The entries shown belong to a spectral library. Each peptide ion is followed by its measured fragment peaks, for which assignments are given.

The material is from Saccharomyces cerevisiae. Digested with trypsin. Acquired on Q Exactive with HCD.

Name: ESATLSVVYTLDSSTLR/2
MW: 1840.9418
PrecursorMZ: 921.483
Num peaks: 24
133.065 84
261.160 40
289.155 48
297.133 15
337.125 50
353.141 17
371.157 16 b4-H2O
389.163 12 b4
436.229 22
452.217 42
484.243 16 b5-H2O
507.266 25
620.357 14
678.348 15 y6
714.818 24
791.417 16 y7
892.473 55 y8
1055.538 93 y9
1116.569 22
1154.595 100 y10
1253.675 47 y11
1340.694 89 y12
1341.718 55
1453.796 20 y13
Confidence: confident